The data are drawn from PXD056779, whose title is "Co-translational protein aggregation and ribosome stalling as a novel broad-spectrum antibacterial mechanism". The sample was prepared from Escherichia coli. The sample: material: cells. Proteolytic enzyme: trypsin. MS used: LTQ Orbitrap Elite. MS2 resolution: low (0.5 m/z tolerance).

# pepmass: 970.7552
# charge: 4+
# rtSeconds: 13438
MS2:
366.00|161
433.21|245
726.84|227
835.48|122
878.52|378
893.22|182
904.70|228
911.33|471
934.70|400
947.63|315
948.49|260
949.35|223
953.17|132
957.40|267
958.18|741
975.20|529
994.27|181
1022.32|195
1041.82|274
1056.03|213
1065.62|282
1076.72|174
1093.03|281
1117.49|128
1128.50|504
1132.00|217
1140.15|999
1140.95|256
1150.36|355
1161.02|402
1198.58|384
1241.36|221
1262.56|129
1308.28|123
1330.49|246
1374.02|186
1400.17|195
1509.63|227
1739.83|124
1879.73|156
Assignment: LLNEPTAAAIAYGLDSGQEGVIAVYDLGGGTFDISILR (low, 60%)
Neutral mass: 3878.992 Da
Peak identities:
y22^2+: 1140.15
b11: 1065.62
b19^2+: 958.18
b22^2+: 1093.03
b23^2+: 1128.50
y11-H2O: 1117.49
b31^2+ or y14-NH3: 1509.63